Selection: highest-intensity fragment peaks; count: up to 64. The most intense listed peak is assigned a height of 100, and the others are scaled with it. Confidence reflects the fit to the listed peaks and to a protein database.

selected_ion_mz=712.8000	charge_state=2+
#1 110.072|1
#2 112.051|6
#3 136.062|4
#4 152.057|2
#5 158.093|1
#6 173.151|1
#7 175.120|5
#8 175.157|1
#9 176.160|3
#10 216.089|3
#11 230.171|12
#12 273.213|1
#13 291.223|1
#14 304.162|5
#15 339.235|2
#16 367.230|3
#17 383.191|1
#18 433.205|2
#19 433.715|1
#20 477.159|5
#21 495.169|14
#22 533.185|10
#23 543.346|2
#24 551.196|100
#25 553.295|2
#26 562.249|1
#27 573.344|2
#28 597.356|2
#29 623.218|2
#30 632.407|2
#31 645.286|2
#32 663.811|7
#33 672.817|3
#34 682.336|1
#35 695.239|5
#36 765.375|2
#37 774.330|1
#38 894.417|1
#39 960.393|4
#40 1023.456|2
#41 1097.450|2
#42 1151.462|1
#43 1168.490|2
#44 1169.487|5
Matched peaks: 175.120 [y1]; 304.162 [y2]; 433.205 [y3]; 562.249 [y4]; 367.230 [b1]; 553.295 [b3]; 682.336 [b4]; 158.093 [y1-NH3]; 645.286 [y5-H3PO4]; 774.330 [y6-H3PO4]; 960.393 [y8-H3PO4]; 765.375 [b5-H3PO4]; 383.191 [b5-H3PO4++]; 894.417 [b6-H3PO4]; 1023.456 [b7-H3PO4]; 339.235 [a1]; 663.811 [p-H3PO4++]; 110.072 [imm. H]; 230.171 [tag ion]
Candidate: (tmt)-HGEET(ph)EEER
P(correct): 99%
Modified residues: a TMT 6/10/11-plex tag on the N-terminus and phosphorylation on T5; Calculated monoisotopic mass: 1423.5820 Da; Protein: Secretogranin-1 (Chgb, P16014); Location: 399-407; Taxon: Mus musculus; Observed mass: 1423.585 Da; Order taken from the database: G2-E3

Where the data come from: Species of origin: Mus musculus. Sample details: strain: C57BL/6J; material: pancreatic islets.